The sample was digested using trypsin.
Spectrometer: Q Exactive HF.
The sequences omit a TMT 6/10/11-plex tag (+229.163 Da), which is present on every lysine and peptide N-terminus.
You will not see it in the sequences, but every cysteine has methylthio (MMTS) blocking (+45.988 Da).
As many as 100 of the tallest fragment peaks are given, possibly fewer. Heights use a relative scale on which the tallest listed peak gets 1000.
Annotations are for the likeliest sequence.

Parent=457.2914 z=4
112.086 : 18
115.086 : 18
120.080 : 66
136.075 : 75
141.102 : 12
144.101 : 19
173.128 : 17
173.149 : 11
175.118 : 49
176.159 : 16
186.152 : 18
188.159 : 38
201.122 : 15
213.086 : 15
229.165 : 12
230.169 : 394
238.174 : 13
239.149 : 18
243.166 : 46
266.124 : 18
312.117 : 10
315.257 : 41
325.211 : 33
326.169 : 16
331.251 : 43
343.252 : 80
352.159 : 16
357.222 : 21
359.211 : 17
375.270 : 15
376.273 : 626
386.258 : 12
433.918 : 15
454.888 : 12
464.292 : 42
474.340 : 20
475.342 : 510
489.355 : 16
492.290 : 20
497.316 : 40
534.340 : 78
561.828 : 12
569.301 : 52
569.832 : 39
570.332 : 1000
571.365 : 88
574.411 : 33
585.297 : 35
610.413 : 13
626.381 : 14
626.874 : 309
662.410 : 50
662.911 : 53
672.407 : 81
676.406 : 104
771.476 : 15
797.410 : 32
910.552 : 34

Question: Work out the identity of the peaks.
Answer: 112.086 Imm-R-NH3 | 173.128 int TV-CO | 201.122 int TV | 213.086 int PD | 230.169 intact tag | 238.174 y2²⁺ | 315.257 a1 | 326.169 int PDI | 343.252 b1 | 357.222 int TVR | 376.273 y1 | 464.292 b6²⁺ | 475.342 y2 | 570.332 b8²⁺ | 571.365 b3 | 574.411 y3 | 626.874 b9²⁺ | 672.407 b4 | 676.406 b10²⁺ | 771.476 b5 | 910.552 b6-NH3

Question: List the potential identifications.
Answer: LLDTVRPDIVVK
Posterior probability: 0.99

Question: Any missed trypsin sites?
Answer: Zero.